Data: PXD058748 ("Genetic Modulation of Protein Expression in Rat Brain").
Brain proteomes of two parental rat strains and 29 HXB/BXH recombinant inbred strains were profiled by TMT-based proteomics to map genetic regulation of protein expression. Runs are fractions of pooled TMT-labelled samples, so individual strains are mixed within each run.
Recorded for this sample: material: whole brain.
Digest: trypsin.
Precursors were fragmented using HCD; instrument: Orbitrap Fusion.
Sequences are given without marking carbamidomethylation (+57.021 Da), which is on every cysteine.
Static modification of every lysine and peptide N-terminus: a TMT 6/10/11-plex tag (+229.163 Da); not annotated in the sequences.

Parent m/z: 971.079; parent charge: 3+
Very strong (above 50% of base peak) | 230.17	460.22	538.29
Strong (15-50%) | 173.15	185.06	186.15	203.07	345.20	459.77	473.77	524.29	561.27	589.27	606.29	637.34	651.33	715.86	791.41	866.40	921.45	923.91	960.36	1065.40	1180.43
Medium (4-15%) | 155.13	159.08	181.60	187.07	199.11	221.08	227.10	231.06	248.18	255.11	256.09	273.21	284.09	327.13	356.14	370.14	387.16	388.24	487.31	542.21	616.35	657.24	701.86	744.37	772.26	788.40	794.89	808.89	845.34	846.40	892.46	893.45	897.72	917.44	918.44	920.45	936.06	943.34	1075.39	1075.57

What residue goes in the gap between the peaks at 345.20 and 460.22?
A gap of 115.02 fits aspartate (D), residue mass 115.03.

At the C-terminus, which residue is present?
Serine, symbol S.

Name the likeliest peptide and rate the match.
1) DDEKEPEEGEDDRDSANGEDDS (confident)

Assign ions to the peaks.
221.08 = y(2) +DS | 1065.40 = y(10) | 1180.43 = y(11) +D | 345.20 = b(1) +D | 460.22 = b(2) +D | 589.27 = b(3) +E | 473.77 = b(4)++ +K | 1075.57 = b(5) +E | 538.29 = b(5)++ | 651.33 = b(7)++ +PE | 715.86 = b(8)++ +E | 744.37 = b(9)++ +G | 808.89 = b(10)++ +E | 866.40 = b(11)++ +D | 923.91 = b(12)++ +D | 203.07 = y(2)-H2O | 561.27 = a(3) | 356.14 = int. EPE | 387.16 = int. DDR | 542.21 = int. PEEGE | 616.35 = int. EKE | 657.24 = int. PEEGED | 230.17 = whole tag

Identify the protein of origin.
Heterogeneous nuclear ribonucleoprotein C (Hnrnpc, G3V9R8), residues 277 to 298.

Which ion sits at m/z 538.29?
m/z 538.29 represents b(5)++, namely the first 5 residues (DDEKE), charge 2+.

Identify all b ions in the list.
b1, b2, b3, b4, b5, b7, b8, b9, b10, b11 and b12.

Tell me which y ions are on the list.
y2, y10 and y11.